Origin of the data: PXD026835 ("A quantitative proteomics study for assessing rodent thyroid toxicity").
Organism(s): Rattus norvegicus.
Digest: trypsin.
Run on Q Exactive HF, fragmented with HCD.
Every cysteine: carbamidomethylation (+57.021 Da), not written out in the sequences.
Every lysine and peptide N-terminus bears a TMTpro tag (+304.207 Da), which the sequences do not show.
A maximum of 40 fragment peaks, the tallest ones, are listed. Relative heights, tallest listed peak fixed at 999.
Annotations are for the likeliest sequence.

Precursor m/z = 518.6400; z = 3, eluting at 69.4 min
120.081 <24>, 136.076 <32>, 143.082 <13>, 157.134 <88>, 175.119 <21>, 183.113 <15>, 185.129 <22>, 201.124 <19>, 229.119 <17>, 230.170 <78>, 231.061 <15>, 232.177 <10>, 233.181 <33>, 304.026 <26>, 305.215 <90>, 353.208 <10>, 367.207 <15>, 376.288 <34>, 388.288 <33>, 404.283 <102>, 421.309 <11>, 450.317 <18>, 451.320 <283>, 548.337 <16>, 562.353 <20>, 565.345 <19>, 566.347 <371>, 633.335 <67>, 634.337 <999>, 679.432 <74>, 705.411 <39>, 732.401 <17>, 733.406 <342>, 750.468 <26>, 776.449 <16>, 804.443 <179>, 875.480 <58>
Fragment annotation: y(1) (451.320); y(2) (566.347); y(3) (679.432); y(4) (750.468); b(1) (404.283); b(3) (634.337); b(4) (733.406); b(5) (804.443); b(6) (875.480); y(2)-H2O (548.337); a(1) (376.288); a(4) (705.411); a(5) (776.449); int. AA (143.082); int. AL-CO (157.134); int. AL (185.129); int. LD-CO (201.124); int. LD (229.119); int. DD (231.061); cleaved tag (305.215)
Ranked matches:
1. VDDVAALDK | 99%
Modified residues: only the fixed ones
Monoisotopic mass: 1552.8958 Da
Error: +1.5 ppm
Backbone bonds with an ion: 7 of 8
Taxon: Rattus norvegicus
Neutral mass: 1552.898 Da
Order taken from the database: none